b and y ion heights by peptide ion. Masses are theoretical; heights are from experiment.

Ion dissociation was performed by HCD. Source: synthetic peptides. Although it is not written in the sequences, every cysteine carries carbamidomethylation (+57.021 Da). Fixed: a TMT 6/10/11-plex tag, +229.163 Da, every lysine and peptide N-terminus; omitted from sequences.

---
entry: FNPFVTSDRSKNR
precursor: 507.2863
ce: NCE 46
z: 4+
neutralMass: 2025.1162
Mz: [175.119,297.189,367.230,377.239,445.280,491.282,512.621,546.310,588.334,596.833,646.368,719.902,733.452,735.403,768.428]
h: [130,40,50,260,70,1000,20,20,110,50,50,20,10,50,20]
ion: ["y1","y5+++","y4++","b1","y5++","b2","y11+++","y7++","b3","y8++","y9++","y10++","y4","b4","y11++"]

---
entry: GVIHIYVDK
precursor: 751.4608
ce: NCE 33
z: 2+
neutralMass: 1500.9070
Mz: [287.192,318.705,376.276,386.260,491.303,499.344,502.292,563.827,590.371,636.403,749.487,753.434,866.518,912.550,1003.577,1011.619,1116.661,1126.646]
h: [150,30,1000,680,250,690,60,20,240,740,420,740,370,170,360,100,160,250]
ion: ["b1","b4++","y1","b2","y2","b3","y6++","b8++","y3","b4","b5","y4","y5","b6","y6","b7","y7","b8"]

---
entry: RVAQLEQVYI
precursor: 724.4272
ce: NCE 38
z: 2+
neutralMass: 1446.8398
Mz: [132.102,295.165,386.271,399.263,463.785,527.814,556.377,577.348,658.880,684.435,797.519,926.562,1054.621,1153.689]
h: [20,150,20,50,360,1000,10,280,50,40,20,190,190,70]
ion: ["y1","y2","b1","b5++","b6++","b7++","b3","b8++","b9++","b4","b5","b6","b7","b8"]